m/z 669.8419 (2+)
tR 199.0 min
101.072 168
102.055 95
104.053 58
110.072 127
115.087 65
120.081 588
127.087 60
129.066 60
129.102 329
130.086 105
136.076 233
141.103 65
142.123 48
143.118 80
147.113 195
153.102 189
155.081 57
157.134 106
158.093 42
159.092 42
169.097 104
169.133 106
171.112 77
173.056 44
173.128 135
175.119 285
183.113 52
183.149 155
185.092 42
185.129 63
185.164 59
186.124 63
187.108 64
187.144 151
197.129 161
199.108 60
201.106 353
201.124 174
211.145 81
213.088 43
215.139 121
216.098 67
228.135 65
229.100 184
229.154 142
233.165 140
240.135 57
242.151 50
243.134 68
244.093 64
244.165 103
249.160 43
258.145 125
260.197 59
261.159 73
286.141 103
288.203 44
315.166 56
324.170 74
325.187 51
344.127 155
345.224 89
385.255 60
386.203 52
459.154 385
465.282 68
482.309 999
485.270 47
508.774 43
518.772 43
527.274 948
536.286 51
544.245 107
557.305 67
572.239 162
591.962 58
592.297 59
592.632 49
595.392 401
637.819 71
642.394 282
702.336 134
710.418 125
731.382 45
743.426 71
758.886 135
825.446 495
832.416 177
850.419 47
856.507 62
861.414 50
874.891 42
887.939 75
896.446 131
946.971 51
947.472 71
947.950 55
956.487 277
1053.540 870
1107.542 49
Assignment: DGIPMDDIPPLR
Probability correct: 0.99
Lower-ranked matches: none found
PTMs: none
Chemical formula: C58H95N15O19S
Precursor mass error: +3.2 ppm
Bond coverage: 10 of 11
Organism: Homo sapiens
Measured neutral mass: 1337.669 Da
Residues the ladder does not order: D1-G2
Fragment assignments:
104.053 M immonium
158.093 y1-NH3
173.056 b2
175.119 y1
258.145 a3
286.141 b3
288.203 y2
344.127 int. PMD
385.255 y3
459.154 int. PMDD
465.282 y4-NH3
482.309 y4
527.274 y9^2
572.239 int. PMDDI
595.392 y5
710.418 y6
825.446 y7
956.487 y8
1053.540 y9

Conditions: organism=Homo sapiens. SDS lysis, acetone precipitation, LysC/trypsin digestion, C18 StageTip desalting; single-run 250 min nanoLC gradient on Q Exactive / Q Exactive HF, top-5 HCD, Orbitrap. Recorded for this sample: material: cell line; strain: A2780CP70. Digestion was done with trypsin. Fragmentation by HCD.